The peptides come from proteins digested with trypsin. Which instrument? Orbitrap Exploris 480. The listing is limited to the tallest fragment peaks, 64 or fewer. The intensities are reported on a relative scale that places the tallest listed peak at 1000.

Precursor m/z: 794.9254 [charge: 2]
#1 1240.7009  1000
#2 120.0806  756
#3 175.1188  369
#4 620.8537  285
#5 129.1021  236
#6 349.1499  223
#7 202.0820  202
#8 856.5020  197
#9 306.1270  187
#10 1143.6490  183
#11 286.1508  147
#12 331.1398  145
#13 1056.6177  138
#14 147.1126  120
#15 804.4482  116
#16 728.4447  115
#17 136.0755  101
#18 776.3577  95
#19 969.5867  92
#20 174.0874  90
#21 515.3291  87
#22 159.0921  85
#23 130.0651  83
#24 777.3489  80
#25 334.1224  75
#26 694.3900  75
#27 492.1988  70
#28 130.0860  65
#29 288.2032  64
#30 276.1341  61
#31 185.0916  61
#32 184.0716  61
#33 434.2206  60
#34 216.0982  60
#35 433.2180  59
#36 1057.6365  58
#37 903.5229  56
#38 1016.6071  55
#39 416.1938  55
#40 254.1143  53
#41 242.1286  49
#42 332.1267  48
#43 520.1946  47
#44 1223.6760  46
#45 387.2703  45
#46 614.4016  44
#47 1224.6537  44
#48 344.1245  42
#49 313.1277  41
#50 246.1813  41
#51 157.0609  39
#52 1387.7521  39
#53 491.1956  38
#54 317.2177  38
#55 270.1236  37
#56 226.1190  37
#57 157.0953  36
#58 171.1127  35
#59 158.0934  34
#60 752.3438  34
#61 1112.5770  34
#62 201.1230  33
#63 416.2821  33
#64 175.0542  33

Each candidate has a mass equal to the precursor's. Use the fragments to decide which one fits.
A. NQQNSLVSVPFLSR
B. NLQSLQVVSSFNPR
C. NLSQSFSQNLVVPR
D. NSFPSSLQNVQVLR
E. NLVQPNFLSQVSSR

Answer: D

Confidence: 0.99
Fragment assignments:
  120.0806 imm. F
  157.0953 PS-CO internal
  158.0934 y1-NH3
  174.0874 a2
  175.1188 y1
  184.0716 b2-H2O
  185.0916 PS internal
  201.1230 SL internal
  202.0820 b2
  288.2032 y2
  331.1398 b3-H2O
  332.1267 b3-NH3
  349.1499 b3
  387.2703 y3
  515.3291 y4
  614.4016 y5
  620.8537 y11++
  694.3900 y12++
  728.4447 y6
  856.5020 y7
  969.5867 y8
  1056.6177 y9
  1143.6490 y10
  1223.6760 y11-NH3
  1240.7009 y11
  1387.7521 y12